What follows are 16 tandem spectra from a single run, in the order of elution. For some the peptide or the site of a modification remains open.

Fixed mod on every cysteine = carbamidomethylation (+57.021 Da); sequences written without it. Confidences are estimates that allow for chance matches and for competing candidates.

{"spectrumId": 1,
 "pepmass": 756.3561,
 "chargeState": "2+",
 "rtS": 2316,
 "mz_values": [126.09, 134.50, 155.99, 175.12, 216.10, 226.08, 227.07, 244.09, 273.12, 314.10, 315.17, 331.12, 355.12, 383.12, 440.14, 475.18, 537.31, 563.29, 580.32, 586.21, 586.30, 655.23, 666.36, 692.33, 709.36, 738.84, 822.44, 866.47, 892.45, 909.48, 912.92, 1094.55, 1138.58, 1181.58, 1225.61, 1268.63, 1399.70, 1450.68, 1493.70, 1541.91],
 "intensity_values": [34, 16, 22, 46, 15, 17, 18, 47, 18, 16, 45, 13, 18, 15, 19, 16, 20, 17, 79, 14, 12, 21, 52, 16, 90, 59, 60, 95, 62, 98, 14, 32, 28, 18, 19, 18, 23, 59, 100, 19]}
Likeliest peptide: QDSSGQSLESFK(carb)R
Probability correct: 0.85
Other candidates: n/a
Precursor neutral mass: 1510.698 Da
Peak assignments: 175.12 (y1), 216.10 (a2), 226.08 (b2-H2O), 227.07 (b2-NH3), 244.09 (b2), 273.12 (int. SGQ), 314.10 (b3-NH3), 331.12 (b3), 475.18 (b5), 563.29 (y4-NH3), 580.32 (y4), 586.21 (b6-NH3), 692.33 (y12(2+)), 709.36 (y5), 822.44 (y6), 892.45 (y7-NH3), 909.48 (y7), 1094.55 (y9), 1181.58 (y10), 1268.63 (y11)

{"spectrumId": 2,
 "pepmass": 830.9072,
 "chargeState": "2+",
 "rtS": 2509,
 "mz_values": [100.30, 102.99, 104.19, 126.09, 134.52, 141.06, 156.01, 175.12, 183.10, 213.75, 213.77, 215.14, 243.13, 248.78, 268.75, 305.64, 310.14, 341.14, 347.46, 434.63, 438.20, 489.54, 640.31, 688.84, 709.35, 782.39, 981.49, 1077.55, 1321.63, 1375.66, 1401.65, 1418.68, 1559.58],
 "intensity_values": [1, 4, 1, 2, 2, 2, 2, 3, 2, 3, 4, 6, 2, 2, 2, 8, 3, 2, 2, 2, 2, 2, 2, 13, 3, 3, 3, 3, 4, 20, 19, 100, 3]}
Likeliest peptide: ELPPDQAQYCIK(carb)R
Probability correct: 0.40
Other candidates: n/a
Precursor neutral mass: 1659.800 Da
Peak assignments: 175.12 (y1), 215.14 (a2), 243.13 (b2), 310.14 (int. PPD), 341.14 (int. PDQ), 438.20 (int. PPDQ), 782.39 (y5), 981.49 (y7), 1321.63 (y10), 1401.65 (y11-NH3), 1418.68 (y11)

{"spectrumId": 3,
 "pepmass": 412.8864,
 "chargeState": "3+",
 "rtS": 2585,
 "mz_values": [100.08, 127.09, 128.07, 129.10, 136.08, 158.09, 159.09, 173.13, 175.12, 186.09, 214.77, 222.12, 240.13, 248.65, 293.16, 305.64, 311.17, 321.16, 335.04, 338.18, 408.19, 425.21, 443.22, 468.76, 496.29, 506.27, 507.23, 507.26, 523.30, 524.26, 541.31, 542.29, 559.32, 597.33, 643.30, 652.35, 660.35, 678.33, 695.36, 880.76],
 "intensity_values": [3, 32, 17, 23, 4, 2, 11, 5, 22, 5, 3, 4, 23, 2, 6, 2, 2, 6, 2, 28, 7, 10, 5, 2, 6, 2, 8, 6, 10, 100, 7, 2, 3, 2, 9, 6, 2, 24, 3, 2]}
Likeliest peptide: EKANVK(ac)WYR with an M+1 precursor
Probability correct: 0.90
Other candidates: n/a
Precursor neutral mass: 1235.637 Da (M+1 peak)
Peak assignments: 136.08 (imm(Y)), 158.09 (y1-NH3), 159.09 (imm(W)), 175.12 (y1), 186.09 (int. AN), 240.13 (b2-H2O), 311.17 (b3-H2O), 321.16 (y2-NH3), 338.18 (y2), 425.21 (b4-H2O), 443.22 (b4), 507.23 (y3-NH3), 524.26 (y3), 542.29 (b5)

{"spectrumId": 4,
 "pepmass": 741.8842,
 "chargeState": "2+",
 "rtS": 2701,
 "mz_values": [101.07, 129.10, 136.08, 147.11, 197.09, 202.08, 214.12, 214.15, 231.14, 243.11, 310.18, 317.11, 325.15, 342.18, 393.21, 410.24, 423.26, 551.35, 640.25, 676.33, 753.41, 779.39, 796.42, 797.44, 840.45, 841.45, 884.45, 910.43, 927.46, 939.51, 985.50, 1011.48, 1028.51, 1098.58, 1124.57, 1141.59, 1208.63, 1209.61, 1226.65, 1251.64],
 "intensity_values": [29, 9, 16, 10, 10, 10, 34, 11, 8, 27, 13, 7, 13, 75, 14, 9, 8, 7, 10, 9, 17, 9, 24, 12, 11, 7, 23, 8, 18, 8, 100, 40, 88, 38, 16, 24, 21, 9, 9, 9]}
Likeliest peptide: VNQITMSDK(carb)LYK
Probability correct: 0.75
Other candidates: n/a
Precursor neutral mass: 1481.754 Da
Peak assignments: 101.07 (imm(Q)), 129.10 (y1-H2O), 136.08 (imm(Y)), 147.11 (y1), 197.09 (b2-NH3), 214.12 (b2), 243.11 (int. NQ), 310.18 (y2), 325.15 (b3-NH3), 342.18 (b3), 423.26 (y3), 779.39 (y6-NH3), 796.42 (y6), 910.43 (y7-NH3), 927.46 (y7), 1011.48 (y8-NH3), 1028.51 (y8), 1124.57 (y9-NH3), 1141.59 (y9), 1251.64 (y10-H2O)

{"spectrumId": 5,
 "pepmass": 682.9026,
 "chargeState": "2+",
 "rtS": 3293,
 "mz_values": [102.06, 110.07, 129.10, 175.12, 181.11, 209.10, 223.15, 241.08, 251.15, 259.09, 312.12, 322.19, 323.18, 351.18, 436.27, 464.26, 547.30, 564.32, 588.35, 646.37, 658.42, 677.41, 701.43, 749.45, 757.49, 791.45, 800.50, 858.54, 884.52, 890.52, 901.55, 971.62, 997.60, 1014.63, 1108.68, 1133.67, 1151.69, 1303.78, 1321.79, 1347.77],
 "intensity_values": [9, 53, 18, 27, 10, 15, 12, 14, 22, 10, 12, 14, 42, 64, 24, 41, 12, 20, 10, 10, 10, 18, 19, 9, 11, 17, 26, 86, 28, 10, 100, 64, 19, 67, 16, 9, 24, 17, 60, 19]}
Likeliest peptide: AAAHLTVIEK(carb)LR
Probability correct: 0.80
Other candidates: n/a
Precursor neutral mass: 1363.791 Da
Peak assignments: 102.06 (imm(E)), 110.07 (imm(H)), 175.12 (y1), 181.11 (int. AH-CO), 209.10 (int. AH), 223.15 (int. HL-CO), 251.15 (int. HL), 322.19 (int. AHL), 323.18 (a4), 351.18 (b4), 436.27 (a5), 464.26 (b5), 547.30 (b6-H2O), 588.35 (y4), 646.37 (b7-H2O), 701.43 (y5), 800.50 (y6), 884.52 (y7-NH3), 901.55 (y7), 997.60 (y8-NH3), 1014.63 (y8), 1133.67 (y9-H2O), 1151.69 (y9)

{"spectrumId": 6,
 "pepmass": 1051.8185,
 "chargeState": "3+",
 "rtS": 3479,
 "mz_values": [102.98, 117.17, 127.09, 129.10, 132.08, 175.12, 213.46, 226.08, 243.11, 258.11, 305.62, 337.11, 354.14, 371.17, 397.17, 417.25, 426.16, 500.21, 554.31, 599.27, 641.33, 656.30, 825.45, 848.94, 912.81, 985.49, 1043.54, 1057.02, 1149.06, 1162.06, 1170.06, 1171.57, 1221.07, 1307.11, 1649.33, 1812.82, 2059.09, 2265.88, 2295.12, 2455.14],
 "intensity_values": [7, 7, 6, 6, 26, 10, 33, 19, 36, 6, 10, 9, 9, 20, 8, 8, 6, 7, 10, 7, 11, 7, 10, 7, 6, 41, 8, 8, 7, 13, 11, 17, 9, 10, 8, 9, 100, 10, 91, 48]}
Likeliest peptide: NQQEGVCPEGSIDNSPVK(ac)WCALSHLER with an M+1 precursor
Probability correct: 0.80
Other candidates: NQQEGVCPEGSIDN(deam)SPVK(ac)WCALSHLER (0.10)
The 1 Da shift has two readings: isotope or deamidation.
Precursor neutral mass: 3152.434 Da (M+1 peak)
Peak assignments for the leading candidate: 175.12 (y1), 226.08 (b2-NH3), 243.11 (b2), 354.14 (b3-NH3), 371.17 (b3), 417.25 (y3), 500.21 (b4), 554.31 (y4), 599.27 (int. PEGSID), 641.33 (y5), 656.30 (b6), 825.45 (y7), 985.49 (y8), 1171.57 (y9)

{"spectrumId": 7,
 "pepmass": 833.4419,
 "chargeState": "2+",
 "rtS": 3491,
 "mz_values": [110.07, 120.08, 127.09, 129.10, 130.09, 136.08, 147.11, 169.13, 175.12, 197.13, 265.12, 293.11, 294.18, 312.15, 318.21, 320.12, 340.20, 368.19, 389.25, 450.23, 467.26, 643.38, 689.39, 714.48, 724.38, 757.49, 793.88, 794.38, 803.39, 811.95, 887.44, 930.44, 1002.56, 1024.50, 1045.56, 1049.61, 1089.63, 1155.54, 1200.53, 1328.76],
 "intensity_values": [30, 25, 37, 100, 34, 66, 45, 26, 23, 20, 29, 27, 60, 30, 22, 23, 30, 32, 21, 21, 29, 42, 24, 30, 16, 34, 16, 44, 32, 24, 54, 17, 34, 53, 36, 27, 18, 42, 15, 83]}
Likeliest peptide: YSSPVDM(ox)LGVVLAK(carb)K
Probability correct: 0.35
Other candidates: n/a
Precursor neutral mass: 1664.869 Da
Peak assignments: 129.10 (y1-H2O), 130.09 (y1-NH3), 136.08 (imm(Y)), 147.11 (y1), 312.15 (int. PVD), 318.21 (y2), 320.12 (b3-H2O), 389.25 (y3), 757.49 (y7), 1328.76 (y12)

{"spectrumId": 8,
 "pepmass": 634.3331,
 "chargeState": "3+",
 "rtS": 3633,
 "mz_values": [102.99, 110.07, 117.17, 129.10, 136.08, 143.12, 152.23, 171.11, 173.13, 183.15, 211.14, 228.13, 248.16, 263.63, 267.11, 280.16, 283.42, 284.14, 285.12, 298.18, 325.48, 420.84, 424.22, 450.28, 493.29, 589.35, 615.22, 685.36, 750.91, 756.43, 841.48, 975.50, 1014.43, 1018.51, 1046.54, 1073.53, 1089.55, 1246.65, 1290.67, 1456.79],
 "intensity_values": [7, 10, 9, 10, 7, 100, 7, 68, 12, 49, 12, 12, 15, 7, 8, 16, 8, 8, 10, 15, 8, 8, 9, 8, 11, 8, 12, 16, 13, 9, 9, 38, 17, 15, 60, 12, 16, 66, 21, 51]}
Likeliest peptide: VAGSSPISIAWFHEK(carb)TK
Probability correct: 0.35
Other candidates: n/a
Precursor neutral mass: 1899.977 Da
Peak assignments: 110.07 (imm(H)), 129.10 (y1-H2O), 143.12 (a2), 171.11 (b2), 228.13 (b3), 248.16 (y2), 280.16 (int. SPI-H2O), 298.18 (int. SPI), 685.36 (y5), 1018.51 (y7), 1089.55 (y8)

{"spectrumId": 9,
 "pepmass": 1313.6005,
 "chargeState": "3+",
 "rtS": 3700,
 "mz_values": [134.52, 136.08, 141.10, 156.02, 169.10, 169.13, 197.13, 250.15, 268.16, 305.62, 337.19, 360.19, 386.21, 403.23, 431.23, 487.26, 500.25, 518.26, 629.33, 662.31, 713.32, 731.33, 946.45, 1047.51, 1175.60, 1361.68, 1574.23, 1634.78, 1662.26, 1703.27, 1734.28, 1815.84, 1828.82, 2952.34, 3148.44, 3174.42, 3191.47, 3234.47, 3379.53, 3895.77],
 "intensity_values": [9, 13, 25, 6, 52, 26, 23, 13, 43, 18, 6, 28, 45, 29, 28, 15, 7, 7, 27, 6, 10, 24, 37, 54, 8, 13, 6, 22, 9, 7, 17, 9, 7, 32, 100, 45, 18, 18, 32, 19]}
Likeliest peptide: APVYSGSSPVSGYFVDFK(ac)EEDSGEWKTTSEAATPNR with an M+1 precursor
Probability correct: 0.90
Other candidates: n/a
Precursor neutral mass: 3937.780 Da (M+1 peak)
Peak assignments: 136.08 (imm(Y)), 141.10 (a2), 169.10 (b2), 169.13 (int. PV-CO), 197.13 (int. PV), 250.15 (b3-H2O), 268.16 (b3), 360.19 (int. PVY), 386.21 (y3), 403.23 (a4), 431.23 (b4), 487.26 (y4), 500.25 (b5-H2O), 518.26 (b5), 629.33 (y6), 662.31 (b7), 731.33 (b8-H2O), 946.45 (y9), 1047.51 (y10), 1175.60 (y11), 1361.68 (y12), 1634.78 (y15)

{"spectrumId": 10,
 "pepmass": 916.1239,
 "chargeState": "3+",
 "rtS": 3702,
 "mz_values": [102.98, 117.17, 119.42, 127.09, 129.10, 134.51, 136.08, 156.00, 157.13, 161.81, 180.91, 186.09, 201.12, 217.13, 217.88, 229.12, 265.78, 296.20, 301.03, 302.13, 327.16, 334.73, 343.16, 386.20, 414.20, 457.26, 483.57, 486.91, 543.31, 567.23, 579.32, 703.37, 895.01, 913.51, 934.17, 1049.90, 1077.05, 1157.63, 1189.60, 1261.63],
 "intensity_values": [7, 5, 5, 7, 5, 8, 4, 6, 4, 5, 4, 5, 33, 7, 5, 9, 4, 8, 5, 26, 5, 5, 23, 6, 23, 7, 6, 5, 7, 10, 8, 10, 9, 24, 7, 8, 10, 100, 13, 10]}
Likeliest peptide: DINAYN(deam)GETPTEK(ac)LPFPIIDDKGR
Probability correct: 0.65
Other candidates: DINAYNGETPTEK(ac)LPFPIIDDKGR with an M+1 precursor (0.25)
The 1 Da shift has two readings: isotope or deamidation.
Precursor neutral mass: 2745.350 Da
Peak assignments for the leading candidate: 136.08 (imm(Y)), 186.09 (int. NA), 201.12 (a2), 229.12 (b2), 343.16 (b3), 386.20 (a4), 414.20 (b4), 457.26 (y8(2+)), 579.32 (y10(2+)), 703.37 (y6), 913.51 (y8), 1077.05 (y19-NH3(2+)), 1157.63 (y10)

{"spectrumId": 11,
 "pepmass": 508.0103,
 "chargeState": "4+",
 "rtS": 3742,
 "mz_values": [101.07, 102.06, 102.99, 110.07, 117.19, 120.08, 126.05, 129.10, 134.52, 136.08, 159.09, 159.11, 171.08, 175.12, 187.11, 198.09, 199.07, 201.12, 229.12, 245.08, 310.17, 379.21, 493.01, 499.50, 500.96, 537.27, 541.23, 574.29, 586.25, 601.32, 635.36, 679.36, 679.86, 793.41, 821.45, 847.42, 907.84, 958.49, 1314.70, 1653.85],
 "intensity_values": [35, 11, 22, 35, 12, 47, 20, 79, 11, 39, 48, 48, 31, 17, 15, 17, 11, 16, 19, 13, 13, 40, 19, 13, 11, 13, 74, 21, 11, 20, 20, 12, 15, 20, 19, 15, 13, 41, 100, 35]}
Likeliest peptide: QSVEDILK(ac)DHWQKFGR with an M+1 precursor
Probability correct: 0.90
Other candidates: n/a
Precursor neutral mass: 2028.012 Da (M+1 peak)
Peak assignments: 101.07 (a1), 102.06 (imm(E)), 110.07 (imm(H)), 120.08 (imm(F)), 159.09 (imm(W)), 175.12 (y1), 198.09 (b2-H2O), 199.07 (b2-NH3), 379.21 (y3), 537.27 (y8(2+)), 541.23 (b5-H2O), 635.36 (y5), 821.45 (y6), 958.49 (y7)

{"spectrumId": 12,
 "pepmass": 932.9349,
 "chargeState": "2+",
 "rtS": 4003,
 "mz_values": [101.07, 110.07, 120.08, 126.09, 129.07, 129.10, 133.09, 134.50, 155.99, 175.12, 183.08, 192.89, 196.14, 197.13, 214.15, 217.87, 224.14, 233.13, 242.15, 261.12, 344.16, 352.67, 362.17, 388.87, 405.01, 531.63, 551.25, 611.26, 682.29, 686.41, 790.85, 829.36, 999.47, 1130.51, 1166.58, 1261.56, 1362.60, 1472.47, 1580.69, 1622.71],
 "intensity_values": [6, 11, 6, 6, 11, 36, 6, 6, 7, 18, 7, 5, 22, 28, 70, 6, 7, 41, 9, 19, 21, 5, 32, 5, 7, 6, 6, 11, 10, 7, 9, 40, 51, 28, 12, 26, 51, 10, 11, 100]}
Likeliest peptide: QIPYTMMK(ac)FACFER with an M+1 precursor
Probability correct: 0.99
Other candidates: n/a
Precursor neutral mass: 1863.855 Da (M+1 peak)
Peak assignments: 101.07 (a1), 120.08 (imm(F)), 126.09 (imm(K(ac)-NH3)), 175.12 (y1), 214.15 (a2), 224.14 (b2-H2O), 233.13 (int. PY-CO), 242.15 (b2), 261.12 (int. PY), 344.16 (int. PYT-H2O), 362.17 (int. PYT), 611.26 (y4), 682.29 (y5), 829.36 (y6), 999.47 (y7), 1130.51 (y8), 1261.56 (y9), 1362.60 (y10), 1622.71 (y12)

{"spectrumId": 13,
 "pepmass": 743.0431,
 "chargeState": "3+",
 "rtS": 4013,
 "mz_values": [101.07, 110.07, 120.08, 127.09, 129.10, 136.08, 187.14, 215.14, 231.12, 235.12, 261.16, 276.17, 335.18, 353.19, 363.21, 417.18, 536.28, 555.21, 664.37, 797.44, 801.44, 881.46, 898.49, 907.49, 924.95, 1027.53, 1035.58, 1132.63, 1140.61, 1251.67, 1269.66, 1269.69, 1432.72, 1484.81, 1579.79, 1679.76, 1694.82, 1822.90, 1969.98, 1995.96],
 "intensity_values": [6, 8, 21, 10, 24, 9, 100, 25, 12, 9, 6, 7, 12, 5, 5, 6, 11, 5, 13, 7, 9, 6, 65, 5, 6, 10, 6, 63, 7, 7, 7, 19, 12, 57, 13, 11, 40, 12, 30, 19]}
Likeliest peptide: TIFK(ac)DFYELEPHKFQNK with an M+1 precursor
Probability correct: 0.99
Other candidates: n/a
Precursor neutral mass: 2226.107 Da (M+1 peak)
Peak assignments: 101.07 (imm(Q)), 110.07 (imm(H)), 120.08 (imm(F)), 129.10 (y1-H2O), 136.08 (imm(Y)), 187.14 (a2), 215.14 (b2), 235.12 (int. PH), 261.16 (y2), 276.17 (int. KF), 363.21 (int. PHK), 536.28 (y4), 555.21 (int. DFYE), 664.37 (y5), 801.44 (y6), 881.46 (y7-NH3), 898.49 (y7), 1027.53 (y8), 1140.61 (y9), 1269.66 (y10), 1432.72 (y11), 1579.79 (y12), 1694.82 (y13)

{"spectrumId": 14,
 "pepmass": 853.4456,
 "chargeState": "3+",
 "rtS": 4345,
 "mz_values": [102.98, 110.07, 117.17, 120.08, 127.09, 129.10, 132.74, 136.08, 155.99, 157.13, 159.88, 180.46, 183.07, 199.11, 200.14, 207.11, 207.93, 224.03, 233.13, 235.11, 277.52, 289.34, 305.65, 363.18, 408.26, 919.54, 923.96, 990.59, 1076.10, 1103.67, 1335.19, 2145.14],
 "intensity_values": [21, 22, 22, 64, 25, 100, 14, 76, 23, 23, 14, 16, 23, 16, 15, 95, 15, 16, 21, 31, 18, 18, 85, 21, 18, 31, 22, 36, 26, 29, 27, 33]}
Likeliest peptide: SFMN(deam)NWEVYK(ac)LLAHVRPPVSK
Probability correct: 0.20
Other candidates: SFMNNWEVYK(ac)LLAHVRPPVSK with an M+1 precursor (0.20); SFMNN(deam)WEVYK(ac)LLAHVRPPVSK (0.15)
The 1 Da shift has two readings: isotope or deamidation.
Precursor neutral mass: 2557.315 Da
Peak assignments for the leading candidate: 110.07 (imm(H)), 120.08 (imm(F)), 129.10 (y1-H2O), 136.08 (imm(Y)), 207.11 (a2), 235.11 (b2), 919.54 (y8), 990.59 (y9), 1103.67 (y10)

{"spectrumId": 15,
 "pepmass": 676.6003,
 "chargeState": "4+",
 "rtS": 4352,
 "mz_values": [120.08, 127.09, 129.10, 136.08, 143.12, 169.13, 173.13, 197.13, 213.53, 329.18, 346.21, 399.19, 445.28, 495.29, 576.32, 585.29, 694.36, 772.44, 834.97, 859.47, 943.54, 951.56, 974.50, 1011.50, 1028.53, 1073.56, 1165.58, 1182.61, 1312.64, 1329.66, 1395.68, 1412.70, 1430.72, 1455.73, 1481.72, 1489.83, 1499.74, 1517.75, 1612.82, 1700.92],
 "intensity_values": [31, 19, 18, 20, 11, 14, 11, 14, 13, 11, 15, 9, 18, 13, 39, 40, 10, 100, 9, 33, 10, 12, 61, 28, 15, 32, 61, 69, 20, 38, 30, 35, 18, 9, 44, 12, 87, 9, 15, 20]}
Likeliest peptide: YRQHPDTLK(carb)FTSIVDSPVMVQAK
Probability correct: 0.90
Other candidates: n/a
Precursor neutral mass: 2702.372 Da
Peak assignments: 120.08 (imm(F)), 129.10 (y1-H2O), 136.08 (imm(Y)), 169.13 (int. PV-CO), 197.13 (int. PV), 329.18 (y3-NH3), 346.21 (y3), 399.19 (b6(2+)), 445.28 (y4), 576.32 (y5), 585.29 (b4), 772.44 (y7), 859.47 (y8), 974.50 (y9), 1011.50 (b8), 1073.56 (y10), 1165.58 (b9-NH3), 1182.61 (b9), 1312.64 (b10-NH3), 1329.66 (b10), 1412.70 (b11-H2O), 1430.72 (b11), 1499.74 (b12-H2O), 1517.75 (b12), 1612.82 (b13-H2O)

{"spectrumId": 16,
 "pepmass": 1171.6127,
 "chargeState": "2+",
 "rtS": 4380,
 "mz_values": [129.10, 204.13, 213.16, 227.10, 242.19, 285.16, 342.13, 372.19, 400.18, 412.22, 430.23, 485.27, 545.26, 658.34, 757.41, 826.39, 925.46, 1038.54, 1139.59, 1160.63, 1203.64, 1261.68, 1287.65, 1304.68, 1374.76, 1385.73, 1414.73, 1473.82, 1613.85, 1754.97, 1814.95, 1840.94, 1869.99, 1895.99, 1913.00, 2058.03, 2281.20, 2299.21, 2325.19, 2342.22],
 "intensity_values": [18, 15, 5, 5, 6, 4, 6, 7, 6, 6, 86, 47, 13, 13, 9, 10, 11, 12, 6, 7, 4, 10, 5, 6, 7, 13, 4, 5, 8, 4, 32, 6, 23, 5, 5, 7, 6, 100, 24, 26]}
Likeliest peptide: LKGADPEDVITGAFK(carb)VLDPEGK
Probability correct: 0.90
Other candidates: n/a
Precursor neutral mass: 2341.211 Da
Peak assignments: 129.10 (y1-H2O), 204.13 (y2), 213.16 (int. VI), 227.10 (int. PE), 242.19 (b2), 342.13 (int. DPE), 372.19 (int. KGAD), 412.22 (y4-H2O), 430.23 (y4), 485.27 (b5), 545.26 (y5), 658.34 (y6), 757.41 (y7), 826.39 (b8), 925.46 (b9), 1038.54 (b10), 1139.59 (b11), 1203.64 (y11), 1287.65 (y12-NH3), 1304.68 (y12), 1414.73 (b14), 1613.85 (y15-H2O), 1840.94 (y17-NH3), 1895.99 (b18-NH3), 1913.00 (b18), 2342.22 (parent)

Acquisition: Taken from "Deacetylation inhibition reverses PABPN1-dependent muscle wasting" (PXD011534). Species: Mus musculus. Experimental condition: genotype: PABPN1 knockdown (shRNA); extract: acetyl-lysine peptide enrichment. The peptides result from digestion with trypsin. Acquisition instrument: Q Exactive.